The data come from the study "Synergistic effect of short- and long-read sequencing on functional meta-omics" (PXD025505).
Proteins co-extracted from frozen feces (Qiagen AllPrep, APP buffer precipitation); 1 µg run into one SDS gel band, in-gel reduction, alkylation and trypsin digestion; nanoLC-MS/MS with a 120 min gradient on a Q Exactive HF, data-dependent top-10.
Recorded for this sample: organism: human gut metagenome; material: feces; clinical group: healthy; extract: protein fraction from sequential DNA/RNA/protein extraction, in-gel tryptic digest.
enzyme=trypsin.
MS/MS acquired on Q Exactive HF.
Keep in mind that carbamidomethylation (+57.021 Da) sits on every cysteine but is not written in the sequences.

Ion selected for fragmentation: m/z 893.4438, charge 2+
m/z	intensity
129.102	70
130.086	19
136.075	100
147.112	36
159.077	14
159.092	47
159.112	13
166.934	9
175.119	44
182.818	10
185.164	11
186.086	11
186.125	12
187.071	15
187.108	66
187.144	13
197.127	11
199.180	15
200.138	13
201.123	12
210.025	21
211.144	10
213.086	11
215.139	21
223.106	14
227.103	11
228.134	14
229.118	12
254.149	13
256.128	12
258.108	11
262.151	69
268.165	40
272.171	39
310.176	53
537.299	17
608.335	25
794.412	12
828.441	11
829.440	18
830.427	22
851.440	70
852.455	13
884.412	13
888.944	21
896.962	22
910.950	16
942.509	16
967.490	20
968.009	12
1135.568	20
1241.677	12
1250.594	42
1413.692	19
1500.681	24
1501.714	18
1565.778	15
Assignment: VSVSYDGNIGWANIYK
P(correct): 0.99
Calculated mass: 1784.8733 Da
Precursor error: -0.2 ppm
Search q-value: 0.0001
Neutral mass: 1784.873 Da
Matched peaks:
129.102: y1-H2O
130.086: y1-NH3
136.075: Imm-Y
147.112: y1
159.092: Imm-W
159.112: a2
186.086: internal AN
187.108: b2
200.138: internal NI-CO
228.134: internal NI
268.165: b3-H2O
310.176: y2
537.299: y4
608.335: y5
794.412: y6
851.440: y7
1135.568: y10
1250.594: y11
1413.692: y12
1500.681: y13